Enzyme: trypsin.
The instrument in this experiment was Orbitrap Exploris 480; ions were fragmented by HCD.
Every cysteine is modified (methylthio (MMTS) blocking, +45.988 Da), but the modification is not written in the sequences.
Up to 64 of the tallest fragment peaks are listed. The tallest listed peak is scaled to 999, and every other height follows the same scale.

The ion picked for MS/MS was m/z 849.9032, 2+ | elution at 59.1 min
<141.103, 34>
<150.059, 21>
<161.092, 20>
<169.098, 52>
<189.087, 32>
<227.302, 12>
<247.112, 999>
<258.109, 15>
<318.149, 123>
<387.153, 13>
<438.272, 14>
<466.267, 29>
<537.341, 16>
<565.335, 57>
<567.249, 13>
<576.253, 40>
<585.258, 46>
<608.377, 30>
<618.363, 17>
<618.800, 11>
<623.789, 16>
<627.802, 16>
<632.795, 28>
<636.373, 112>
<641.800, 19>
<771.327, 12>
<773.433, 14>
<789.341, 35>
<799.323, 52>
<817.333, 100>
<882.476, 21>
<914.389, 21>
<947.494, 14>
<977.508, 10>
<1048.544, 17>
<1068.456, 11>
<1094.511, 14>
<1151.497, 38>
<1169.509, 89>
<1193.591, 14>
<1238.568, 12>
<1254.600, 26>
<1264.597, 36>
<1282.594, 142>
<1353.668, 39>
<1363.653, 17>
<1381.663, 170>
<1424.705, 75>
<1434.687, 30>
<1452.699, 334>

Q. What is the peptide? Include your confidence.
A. TSSETSSHPPGTIVAPM
Probability: 0.99
Not ruled out: n/a

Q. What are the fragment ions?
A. 150.059 y1 +M, 247.112 y2 +P, 318.149 y3 +A, 882.476 y9, 1193.591 y12 +SSH, 189.087 b2 +TS, 817.333 b8, 914.389 b9 +P, 1068.456 b11 +PG, 1169.509 b12 +T, 585.258 b12++, 1282.594 b13 +I, 641.800 b13++, 1381.663 b14 +V, 1452.699 b15 +A, 258.109 b3-H2O, 387.153 b4-H2O, 799.323 b8-H2O, 1151.497 b12-H2O, 576.253 b12-H2O++, 632.795 b13-H2O++, 1363.653 b14-H2O, 1434.687 b15-H2O, 161.092 a2, 789.341 a8, 1254.600 a13, 1353.668 a14, 1424.705 a15, 141.103 int AP-CO, 169.098 int AP, 466.267 int PPGTI, 565.335 int PPGTIV